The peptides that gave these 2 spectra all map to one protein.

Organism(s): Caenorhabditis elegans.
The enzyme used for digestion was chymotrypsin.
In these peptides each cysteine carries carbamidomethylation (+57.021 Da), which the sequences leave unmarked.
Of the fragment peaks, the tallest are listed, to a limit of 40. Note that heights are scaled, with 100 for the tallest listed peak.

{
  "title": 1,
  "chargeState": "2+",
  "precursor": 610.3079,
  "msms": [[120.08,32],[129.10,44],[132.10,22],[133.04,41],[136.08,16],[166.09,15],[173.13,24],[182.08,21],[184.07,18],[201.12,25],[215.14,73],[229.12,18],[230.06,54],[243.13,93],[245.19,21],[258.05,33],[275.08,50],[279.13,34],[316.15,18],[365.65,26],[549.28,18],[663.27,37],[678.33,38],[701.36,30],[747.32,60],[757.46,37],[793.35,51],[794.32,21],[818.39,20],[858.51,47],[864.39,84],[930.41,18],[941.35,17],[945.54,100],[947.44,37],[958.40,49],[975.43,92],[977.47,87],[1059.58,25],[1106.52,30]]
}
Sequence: CNSTQRVELL
Estimated probability: 99%
Explained peaks: 132.10 is y(1); 245.19 is y(2); 757.46 is y(6); 858.51 is y(7); 945.54 is y(8); 1059.58 is y(9); 275.08 is b(2); 747.32 is b(6); 975.43 is b(8); 258.05 is b(2)-NH3; 365.65 is b(6)-NH3++; 958.40 is b(8)-NH3; 133.04 is a(1); 947.44 is a(8)

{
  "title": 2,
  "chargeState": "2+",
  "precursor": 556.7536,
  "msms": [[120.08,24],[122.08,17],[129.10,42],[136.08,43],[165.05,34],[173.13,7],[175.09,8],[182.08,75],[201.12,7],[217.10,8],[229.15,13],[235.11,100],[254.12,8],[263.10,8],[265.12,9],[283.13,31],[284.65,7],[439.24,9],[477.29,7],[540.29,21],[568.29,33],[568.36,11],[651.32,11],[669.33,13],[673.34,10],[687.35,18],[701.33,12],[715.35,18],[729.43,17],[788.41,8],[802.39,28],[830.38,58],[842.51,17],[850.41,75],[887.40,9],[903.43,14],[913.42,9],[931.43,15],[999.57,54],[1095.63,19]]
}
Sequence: DFPRNAETY
Estimated probability: 95%
Explained peaks: 182.08 is y(1); 283.13 is y(2); 850.41 is y(7); 263.10 is b(2); 701.33 is b(6); 830.38 is b(7); 931.43 is b(8); 265.12 is y(2)-H2O; 913.42 is b(8)-H2O; 235.11 is a(2); 673.34 is a(6); 802.39 is a(7); 903.43 is a(8); 439.24 is internal PRNA; 568.29 is internal PRNAE; 669.33 is internal PRNAET; 120.08 is imm(F); 136.08 is imm(Y)

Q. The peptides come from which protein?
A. ATP-dependent RNA helicase cgh-1 (cgh-1, Q95YF3).

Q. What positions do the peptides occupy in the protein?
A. CNSTQRVELL (287-296), DFPRNAETY (356-364).

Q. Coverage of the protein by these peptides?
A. The coverage comes to 19 of 430 residues, or 4%.